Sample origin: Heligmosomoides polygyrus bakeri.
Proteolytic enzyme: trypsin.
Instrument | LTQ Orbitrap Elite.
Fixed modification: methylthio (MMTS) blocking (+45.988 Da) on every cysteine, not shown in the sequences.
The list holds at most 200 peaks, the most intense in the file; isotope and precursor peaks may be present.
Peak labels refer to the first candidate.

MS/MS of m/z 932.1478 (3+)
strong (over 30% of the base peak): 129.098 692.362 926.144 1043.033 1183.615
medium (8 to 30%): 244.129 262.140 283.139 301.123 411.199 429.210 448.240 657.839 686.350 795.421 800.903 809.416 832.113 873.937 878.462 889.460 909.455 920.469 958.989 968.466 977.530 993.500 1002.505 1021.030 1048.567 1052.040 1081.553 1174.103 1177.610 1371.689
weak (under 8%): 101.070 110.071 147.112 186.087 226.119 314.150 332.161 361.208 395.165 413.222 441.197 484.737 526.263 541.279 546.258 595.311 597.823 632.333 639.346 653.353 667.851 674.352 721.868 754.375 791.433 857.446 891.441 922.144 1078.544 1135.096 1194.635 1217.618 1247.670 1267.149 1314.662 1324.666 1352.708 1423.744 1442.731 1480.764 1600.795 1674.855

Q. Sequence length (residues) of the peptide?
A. Residue count: 28.

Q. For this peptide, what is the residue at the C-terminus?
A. The residue is lysine (K).

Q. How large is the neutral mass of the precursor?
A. Result 2793.422 Da; calc: (m/z − 1.00728) × 3.

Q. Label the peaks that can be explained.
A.
a2	101.07
imm(H)	110.07
y1	147.11
b3	186.09
y2-H2O	244.13
y2	262.14
int. PFS-H2O	314.15
int. PFS	332.16
y3	361.21
int. AGHE	395.17
b5-H2O	411.20
b5	429.21
int. PIDD	441.20
y4	448.24
b10²⁺	484.74
b6	526.26
b11²⁺	541.28
int. PFSVD	546.26
y5	595.31
b12²⁺	597.82
b13-H2O²⁺	632.33
b7	639.35
int. PIDDVI	653.35
y12²⁺	657.84
b14-H2O²⁺	667.85
y6-H2O	674.35
y13²⁺	686.35
y6	692.36
y14²⁺	721.87
b8	754.38
y7	791.43
y16²⁺	800.90
b17²⁺	809.42
y17²⁺	857.45
b18²⁺	873.94
y8	878.46
y26³⁺	889.46
b19²⁺	909.46
parent-H2O³⁺	926.14
b20²⁺	958.99
b10	968.47
y9	977.53
b21-H2O²⁺	993.50
b21²⁺	1002.51
y20²⁺	1021.03
b22-H2O²⁺	1043.03
y10	1048.57
b22²⁺	1052.04
y21²⁺	1078.54
b11	1081.55
y22²⁺	1135.10
b24²⁺	1174.10
y11	1177.61
y23²⁺	1183.62
b12	1194.64
b25²⁺	1217.62
y24²⁺	1247.67
b26²⁺	1267.15
y12	1314.66
b27²⁺	1324.67
b14	1352.71
y13	1371.69
b15	1423.74
y14	1442.73
b16	1480.76
y16	1600.80

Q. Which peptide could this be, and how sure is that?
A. GAGDKPIDDVIISAAGHEAVSVPFSVDK
Estimated confidence: 0.99